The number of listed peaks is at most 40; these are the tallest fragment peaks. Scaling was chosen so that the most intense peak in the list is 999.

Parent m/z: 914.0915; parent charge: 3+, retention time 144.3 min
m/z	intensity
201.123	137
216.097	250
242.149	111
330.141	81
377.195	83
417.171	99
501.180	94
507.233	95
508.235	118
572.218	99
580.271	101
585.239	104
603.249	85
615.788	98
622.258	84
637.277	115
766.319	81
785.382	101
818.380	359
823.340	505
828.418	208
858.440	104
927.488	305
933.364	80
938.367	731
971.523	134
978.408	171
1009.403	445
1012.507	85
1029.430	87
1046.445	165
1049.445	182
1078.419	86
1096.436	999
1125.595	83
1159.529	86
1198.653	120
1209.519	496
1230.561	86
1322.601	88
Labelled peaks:
  201.12 int(SL)
  216.10 b2
  330.14 b3
  377.20 y3
  417.17 b4
  508.24 y4
  585.24 b5-H2O
  603.25 b5
  637.28 y5
  766.32 y6
  823.34 y7
  933.36 b9
  938.37 y8
  1009.40 y9
  1029.43 b10-NH3
  1046.45 b10
  1078.42 y10-H2O
  1096.44 y10
  1159.53 b11
  1209.52 y11
  1230.56 b12
  1322.60 y12
Top hit: SQNSWGTGDLLATSLISAN[Deamidated]GEEMAMR, 0.99
Calculated monoisotopic mass: 2739.2480 Da | Mass error: +1.7 ppm | Matched intensity: 66% | Species: Sparus aurata | Neutral mass: 2739.253 Da | Residues the ladder does not order: S1-Q2, G6-D9, T13-S14, A24-R26

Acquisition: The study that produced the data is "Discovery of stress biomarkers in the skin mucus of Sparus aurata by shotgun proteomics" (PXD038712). Sample organism: Sparus aurata. Experimental condition: material: skin mucus; treatment: hypoxia. Proteolytic enzyme: trypsin. Acquisition instrument: Q Exactive.